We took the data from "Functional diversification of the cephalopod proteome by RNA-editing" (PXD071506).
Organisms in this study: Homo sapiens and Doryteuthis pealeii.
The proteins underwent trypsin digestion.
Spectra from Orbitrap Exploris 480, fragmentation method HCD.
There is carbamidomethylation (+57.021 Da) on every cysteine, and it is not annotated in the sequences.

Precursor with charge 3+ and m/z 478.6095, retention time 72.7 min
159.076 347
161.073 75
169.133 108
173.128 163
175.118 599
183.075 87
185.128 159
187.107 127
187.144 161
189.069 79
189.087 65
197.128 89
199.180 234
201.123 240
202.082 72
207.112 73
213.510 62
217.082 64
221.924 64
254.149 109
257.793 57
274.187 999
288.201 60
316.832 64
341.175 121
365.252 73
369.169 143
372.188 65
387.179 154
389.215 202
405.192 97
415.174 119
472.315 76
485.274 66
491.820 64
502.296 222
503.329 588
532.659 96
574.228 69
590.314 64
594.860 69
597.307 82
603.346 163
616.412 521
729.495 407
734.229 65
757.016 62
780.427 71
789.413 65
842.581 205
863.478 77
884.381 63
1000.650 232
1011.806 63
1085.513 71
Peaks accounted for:
ion	m/z
y1	175.118
y4	503.329
y5	616.412
y6	729.495
b2	159.076
y9	1000.650
y7	842.581
y8^2	472.315
y6^2	365.252
int(GSG)	202.082
y11^2	594.860
b7-H2O	574.228
y9-H2O^2	491.820
y2	288.201
Match: TGSGMGTLLISKIR
Match confidence: 50%
Other contenders: TGSGMGTLLLSKIR 50%
The I/L forms fit the peaks equally well.